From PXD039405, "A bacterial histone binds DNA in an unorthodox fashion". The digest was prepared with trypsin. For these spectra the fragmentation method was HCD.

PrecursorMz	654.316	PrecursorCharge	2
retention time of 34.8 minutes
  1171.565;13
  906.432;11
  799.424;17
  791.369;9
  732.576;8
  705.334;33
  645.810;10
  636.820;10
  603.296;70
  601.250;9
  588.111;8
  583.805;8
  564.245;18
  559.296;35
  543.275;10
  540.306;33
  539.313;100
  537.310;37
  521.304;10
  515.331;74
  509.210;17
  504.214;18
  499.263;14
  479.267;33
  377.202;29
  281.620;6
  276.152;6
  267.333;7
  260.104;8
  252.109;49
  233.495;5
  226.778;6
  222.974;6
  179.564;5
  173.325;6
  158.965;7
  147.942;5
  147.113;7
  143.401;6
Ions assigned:
- y1, 147.113
- y2, 276.152
- y3, 377.202
- y5, 603.296
- y7, 799.424
- b2, 252.109
- b4, 509.210
- b6, 705.334
- prec-NH3++, 645.810
Candidate peptides: {"HNQEPVPETEK": "99%"}
Molecular formula: C55H86N16O21
Calculated monoisotopic mass: 1306.6153 Da
Explained intensity: 32%
Source protein: Arginine--tRNA ligase (argS, Q6MLI2)
Location: 181-191
Protein's organism: Bdellovibrio bacteriovorus